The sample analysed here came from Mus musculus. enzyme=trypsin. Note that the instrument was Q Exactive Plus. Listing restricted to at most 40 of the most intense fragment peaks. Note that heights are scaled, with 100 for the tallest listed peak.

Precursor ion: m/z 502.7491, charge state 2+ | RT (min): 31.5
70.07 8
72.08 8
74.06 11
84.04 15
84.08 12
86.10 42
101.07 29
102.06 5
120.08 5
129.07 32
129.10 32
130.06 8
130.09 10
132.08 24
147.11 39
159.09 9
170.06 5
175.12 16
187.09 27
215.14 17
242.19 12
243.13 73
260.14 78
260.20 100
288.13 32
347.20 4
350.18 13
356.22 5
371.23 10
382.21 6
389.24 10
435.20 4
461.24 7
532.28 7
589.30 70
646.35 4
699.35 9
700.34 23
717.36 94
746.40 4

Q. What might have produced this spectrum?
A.
#1 TWQGANATR (99%)

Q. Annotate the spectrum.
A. 175.12 [y1]; 347.20 [y3]; 461.24 [y4]; 532.28 [y5]; 589.30 [y6]; 717.36 [y7]; 288.13 [b2]; 699.35 [y7-18]; 700.34 [y7-17]; 350.18 [y7-18(2+)]; 74.06 [a1]; 260.14 [a2]; 129.07 [int. GA]; 84.04 [Imm-Q-17]; 101.07 [Imm-Q]; 159.09 [Imm-W]

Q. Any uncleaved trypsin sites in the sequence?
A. No site was missed.

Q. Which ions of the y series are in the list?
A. y1, y3, y4, y5, y6 and y7.